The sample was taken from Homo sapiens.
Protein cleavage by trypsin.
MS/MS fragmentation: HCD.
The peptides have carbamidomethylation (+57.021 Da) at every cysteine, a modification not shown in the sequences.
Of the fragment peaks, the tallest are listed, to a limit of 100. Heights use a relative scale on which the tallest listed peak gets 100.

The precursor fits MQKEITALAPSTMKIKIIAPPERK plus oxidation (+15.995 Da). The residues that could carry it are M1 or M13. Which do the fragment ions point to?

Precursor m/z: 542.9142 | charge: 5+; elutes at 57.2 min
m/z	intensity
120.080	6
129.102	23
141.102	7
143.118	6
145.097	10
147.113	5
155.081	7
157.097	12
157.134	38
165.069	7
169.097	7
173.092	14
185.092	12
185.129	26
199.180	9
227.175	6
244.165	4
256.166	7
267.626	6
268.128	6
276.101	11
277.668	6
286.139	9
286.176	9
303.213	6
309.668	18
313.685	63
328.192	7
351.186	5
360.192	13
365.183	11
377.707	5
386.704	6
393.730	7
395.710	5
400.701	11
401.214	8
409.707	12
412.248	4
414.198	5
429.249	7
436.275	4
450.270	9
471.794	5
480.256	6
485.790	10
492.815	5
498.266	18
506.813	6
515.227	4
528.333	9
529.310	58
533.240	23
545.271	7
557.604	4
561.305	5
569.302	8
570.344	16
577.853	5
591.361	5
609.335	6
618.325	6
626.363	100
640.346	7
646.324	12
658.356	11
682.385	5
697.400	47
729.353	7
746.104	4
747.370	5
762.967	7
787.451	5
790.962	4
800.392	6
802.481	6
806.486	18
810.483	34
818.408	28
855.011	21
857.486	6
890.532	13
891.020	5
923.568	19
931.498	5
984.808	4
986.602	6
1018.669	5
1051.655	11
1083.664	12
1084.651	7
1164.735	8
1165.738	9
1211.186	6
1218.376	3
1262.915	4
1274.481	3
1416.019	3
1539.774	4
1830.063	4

The residue carrying it is M1: M[+15.9949]QKEITALAPSTMKIKIIAPPERK. b4 at 533.240, b7 at 818.408 and y15 2+ at 855.011 can be matched with the modification on M1, but not with it on M13.

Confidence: 99%
Peak assignments: 147.113 y1, 303.213 y2, 529.310 y4, 626.363 y5, 313.685 y5 2+, 697.400 y6, 810.483 y7, 923.568 y8, 1051.655 y9, 762.967 y13 2+, 806.486 y14 2+, 855.011 y15 2+, 570.344 y15 3+, 890.532 y16 2+, 276.101 b2, 533.240 b4, 646.324 b5, 747.370 b6, 818.408 b7, 409.707 b7 2+, 931.498 b8, 129.102 y1-H2O, 609.335 y5-NH3, 515.227 b4-H2O, 729.353 b6-H2O, 365.183 b6-H2O 2+, 800.392 b7-H2O, 400.701 b7-H2O 2+, 618.325 a5, 141.102 internal-AP-CO, 145.097 internal-TA-CO, 155.081 internal-TA-H2O, 157.097 internal-PS-CO, 157.134 internal-AL-CO, 169.097 internal-AP, 173.092 internal-TA, 185.092 internal-PS, 185.129 internal-AL, 199.180 internal-II-CO, 227.175 internal-II, 256.166 internal-ALA, 268.128 internal-PST-H2O, 286.139 internal-PST, 286.176 internal-ITA, 480.256 internal-PPER, 545.271 internal-PSTMK, 658.356 internal-PSTMKI